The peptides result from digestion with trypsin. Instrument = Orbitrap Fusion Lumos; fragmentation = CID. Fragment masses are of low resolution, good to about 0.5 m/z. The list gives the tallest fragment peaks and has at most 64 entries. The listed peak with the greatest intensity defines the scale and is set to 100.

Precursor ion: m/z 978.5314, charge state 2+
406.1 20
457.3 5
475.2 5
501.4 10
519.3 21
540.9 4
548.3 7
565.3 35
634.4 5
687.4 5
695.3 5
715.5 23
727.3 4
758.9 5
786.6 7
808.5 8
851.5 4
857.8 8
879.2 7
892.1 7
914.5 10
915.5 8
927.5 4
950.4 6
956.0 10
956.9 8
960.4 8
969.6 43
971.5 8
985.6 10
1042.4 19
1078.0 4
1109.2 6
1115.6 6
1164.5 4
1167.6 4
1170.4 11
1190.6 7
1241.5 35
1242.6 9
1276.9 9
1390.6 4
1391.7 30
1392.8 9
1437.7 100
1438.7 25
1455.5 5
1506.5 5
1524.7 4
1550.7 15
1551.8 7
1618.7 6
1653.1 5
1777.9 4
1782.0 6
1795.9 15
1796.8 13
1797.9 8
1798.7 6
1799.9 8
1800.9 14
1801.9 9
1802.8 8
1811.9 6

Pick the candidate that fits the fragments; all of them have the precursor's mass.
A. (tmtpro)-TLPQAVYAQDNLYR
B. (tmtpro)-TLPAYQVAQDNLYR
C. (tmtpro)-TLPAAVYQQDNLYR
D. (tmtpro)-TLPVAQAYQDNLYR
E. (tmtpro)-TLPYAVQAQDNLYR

D, (tmtpro)-TLPVAQAYQDNLYR. Matched b and y fragment ions: 14 for A, 13 for B, 13 for C, 18 for D and 12 for E.

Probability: 99%
Explained peaks:
m/z 406.1: b1
m/z 501.4: b2-H2O
m/z 519.3: b2
m/z 548.3: y4-NH3
m/z 565.3: y4
m/z 687.4: a4
m/z 715.5: b4
m/z 786.6: b5
m/z 808.5: y6
m/z 914.5: b6
m/z 969.6: prec-H2O(2+)
m/z 971.5: y7
m/z 985.6: b7
m/z 1042.4: y8
m/z 1170.4: y9
m/z 1241.5: y10
m/z 1242.6: y10 isotope
m/z 1276.9: b9
m/z 1391.7: b10
m/z 1392.8: b10 isotope
m/z 1437.7: y12
m/z 1438.7: y12 isotope
m/z 1550.7: y13
m/z 1551.8: y13 isotope
m/z 1618.7: b12
m/z 1782.0: b13